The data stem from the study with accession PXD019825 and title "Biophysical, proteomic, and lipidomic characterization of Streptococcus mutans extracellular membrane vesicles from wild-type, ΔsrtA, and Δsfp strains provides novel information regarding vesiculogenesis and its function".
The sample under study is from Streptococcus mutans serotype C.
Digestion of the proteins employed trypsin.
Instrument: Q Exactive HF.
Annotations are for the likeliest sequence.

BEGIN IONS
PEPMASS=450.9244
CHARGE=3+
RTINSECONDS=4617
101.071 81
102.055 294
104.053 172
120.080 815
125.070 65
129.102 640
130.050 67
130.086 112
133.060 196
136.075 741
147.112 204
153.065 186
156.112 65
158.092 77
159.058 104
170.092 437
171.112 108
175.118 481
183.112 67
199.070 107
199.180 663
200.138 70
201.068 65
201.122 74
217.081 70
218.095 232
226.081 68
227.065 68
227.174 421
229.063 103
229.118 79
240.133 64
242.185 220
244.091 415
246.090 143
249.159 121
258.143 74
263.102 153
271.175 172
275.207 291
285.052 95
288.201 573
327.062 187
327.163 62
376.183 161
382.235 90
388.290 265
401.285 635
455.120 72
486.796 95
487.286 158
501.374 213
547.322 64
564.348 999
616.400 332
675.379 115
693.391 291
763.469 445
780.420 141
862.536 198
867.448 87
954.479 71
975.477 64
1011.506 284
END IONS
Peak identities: {"175.118": "y1", "288.201": "y2", "401.285": "y3", "564.348": "y4", "693.391": "y5", "780.420": "y6", "867.448": "y7", "954.479": "y8", "1011.506": "y9", "227.174": "b2", "158.092": "y1-NH3", "271.175": "y2-NH3", "547.322": "y4-NH3", "675.379": "y5-H2O", "199.180": "a2", "171.112": "internal IG", "199.070": "internal SE-H2O", "217.081": "internal SE", "240.133": "internal IGS-H2O", "258.143": "internal IGS", "102.055": "immonium E", "136.075": "immonium Y"}
Call: LLIGSSSEYILR
ID confidence: high, 99%
Chemical formula: C61H103N15O19 | Monoisotopic mass: 1349.7555 Da | Error: -3.0 ppm | Share of listed intensity explained: 46% | Cleavages seen: 10 of 11 | Protein: Universal stress protein (IGS65_009305, A0AAX1K329) | Organism: Streptococcus mutans | Precursor neutral mass: 1349.751 Da | Residues whose order the peaks leave open: none
Further peaks fit a co-eluting peptide: NMDQVFDILKK, 3+, precursor 450.91. Ions: y1 147.112, b2 246.090, y2 275.207, y3 388.290, y4 501.374, y5 616.400, y6 763.469, y7 862.536